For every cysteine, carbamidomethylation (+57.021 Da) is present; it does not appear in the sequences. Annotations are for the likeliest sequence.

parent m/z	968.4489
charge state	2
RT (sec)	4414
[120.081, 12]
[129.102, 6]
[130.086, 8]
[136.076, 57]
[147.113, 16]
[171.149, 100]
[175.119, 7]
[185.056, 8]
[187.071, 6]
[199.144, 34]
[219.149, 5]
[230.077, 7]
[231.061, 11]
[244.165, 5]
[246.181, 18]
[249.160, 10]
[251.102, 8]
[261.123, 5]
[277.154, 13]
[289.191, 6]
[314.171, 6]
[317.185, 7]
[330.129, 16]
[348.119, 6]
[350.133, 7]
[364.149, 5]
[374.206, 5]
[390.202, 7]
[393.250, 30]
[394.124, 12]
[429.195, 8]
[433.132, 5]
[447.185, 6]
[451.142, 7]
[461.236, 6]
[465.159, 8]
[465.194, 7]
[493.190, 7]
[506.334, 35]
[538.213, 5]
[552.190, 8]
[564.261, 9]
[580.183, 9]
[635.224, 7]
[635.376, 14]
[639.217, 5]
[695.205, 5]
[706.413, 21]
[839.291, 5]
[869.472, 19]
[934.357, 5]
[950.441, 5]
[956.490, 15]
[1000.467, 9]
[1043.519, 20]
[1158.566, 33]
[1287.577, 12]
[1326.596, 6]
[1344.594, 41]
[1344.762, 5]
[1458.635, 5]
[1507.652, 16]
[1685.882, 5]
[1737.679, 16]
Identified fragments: [(120.08, "immonium F"), (129.10, "y1-H2O"), (130.09, "y1-NH3"), (136.08, "immonium Y"), (147.11, "y1"), (171.15, "a2"), (187.07, "int. GE"), (199.14, "b2"), (231.06, "int. N[+0.9840]D"), (246.18, "y2"), (251.10, "int. SY"), (314.17, "b3"), (330.13, "int. VN[+0.9840]D"), (350.13, "int. YGE"), (364.15, "int. YAE"), (390.20, "int. ELF"), (393.25, "y3"), (394.12, "int. N[+0.9840]DY"), (429.20, "b4"), (451.14, "int. N[+0.9840]DYG"), (461.24, "int. AELF"), (465.16, "int. DYGE"), (493.19, "int. VN[+0.9840]DY"), (506.33, "y4"), (635.38, "y5"), (706.41, "y6"), (869.47, "y7"), (1158.57, "y10")]
Candidate: VVN[+0.9840]DYGEDSSYAELFVK (high)
Calculated mass: 1934.8786 Da
Mass error: +2.4 ppm
Cleavages seen: 11 of 16
Protein: Titin (TTN, Q8WZ42)
Taxon: Homo sapiens
Precursor neutral mass: 1934.883 Da

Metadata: Species of origin: Homo sapiens. The sample: clinical group: histologically normal; time: adult; material: heart; extract: SDS-PAGE gel protein fractionation; method: gel fractionation, LTQ Orbitrap Elite; fraction: 02. The digestion used trypsin. Ions fragmented via HCD.